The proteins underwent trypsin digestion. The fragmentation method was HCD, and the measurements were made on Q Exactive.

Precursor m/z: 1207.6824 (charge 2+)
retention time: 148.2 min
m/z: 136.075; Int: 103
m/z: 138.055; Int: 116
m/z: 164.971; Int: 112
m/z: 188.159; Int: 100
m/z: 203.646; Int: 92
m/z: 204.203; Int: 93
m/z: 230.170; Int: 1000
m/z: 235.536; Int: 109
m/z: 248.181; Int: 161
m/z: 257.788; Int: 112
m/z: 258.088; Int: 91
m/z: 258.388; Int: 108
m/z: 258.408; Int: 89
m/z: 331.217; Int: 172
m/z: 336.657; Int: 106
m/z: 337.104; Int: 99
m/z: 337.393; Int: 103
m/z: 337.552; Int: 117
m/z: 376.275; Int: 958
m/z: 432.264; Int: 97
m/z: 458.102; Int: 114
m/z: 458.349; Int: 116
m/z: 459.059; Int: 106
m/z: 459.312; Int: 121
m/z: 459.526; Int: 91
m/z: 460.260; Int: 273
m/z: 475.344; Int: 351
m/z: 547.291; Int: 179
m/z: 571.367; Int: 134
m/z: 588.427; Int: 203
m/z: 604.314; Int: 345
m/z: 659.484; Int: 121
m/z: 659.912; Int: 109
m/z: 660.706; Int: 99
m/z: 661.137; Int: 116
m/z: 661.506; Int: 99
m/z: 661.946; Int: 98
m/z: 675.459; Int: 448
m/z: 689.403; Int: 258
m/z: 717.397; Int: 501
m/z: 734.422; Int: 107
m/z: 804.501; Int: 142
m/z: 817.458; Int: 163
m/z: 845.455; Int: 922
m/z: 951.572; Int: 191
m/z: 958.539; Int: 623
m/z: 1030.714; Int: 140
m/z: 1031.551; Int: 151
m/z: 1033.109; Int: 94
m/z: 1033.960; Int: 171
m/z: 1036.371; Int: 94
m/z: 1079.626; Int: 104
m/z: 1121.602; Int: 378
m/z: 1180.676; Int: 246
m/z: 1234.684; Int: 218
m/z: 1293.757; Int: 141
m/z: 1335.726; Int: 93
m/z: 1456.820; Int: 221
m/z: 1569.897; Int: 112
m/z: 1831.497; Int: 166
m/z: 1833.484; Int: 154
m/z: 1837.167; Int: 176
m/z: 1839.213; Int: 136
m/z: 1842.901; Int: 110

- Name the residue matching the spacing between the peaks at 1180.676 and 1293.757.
  Between the peaks lies a gap of 113.081, matching leucine or isoleucine (L/I), for which the residue mass is 113.084.

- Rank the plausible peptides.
  [+229.1629]-TESGLQIYLTQFESLVK[+229.1629] - 99%

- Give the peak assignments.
  376.275 (y1) | 475.344 (y2) | 588.427 (y3) | 675.459 (y4) | 804.501 (y5) | 951.572 (y6) | 1079.626 (y7) | 1180.676 (y8) | 1293.757 (y9) | 1456.820 (y10) | 1569.897 (y11) | 331.217 (b1) | 460.260 (b2) | 547.291 (b3) | 604.314 (b4) | 717.397 (b5) | 845.455 (b6) | 958.539 (b7) | 1121.602 (b8) | 1234.684 (b9) | 1335.726 (b10) | 432.264 (a2) | 689.403 (a5) | 817.458 (a6) | 136.075 (imm(Y)) | 230.170 (cleaved tag)

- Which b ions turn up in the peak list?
  b1, b2, b3, b4, b5, b6, b7, b8, b9 and b10.

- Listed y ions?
  y1, y2, y3, y4, y5, y6, y7, y8, y9, y10 and y11.

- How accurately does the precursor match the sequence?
  -0.3 ppm, based on a calculated m/z of 1207.6828.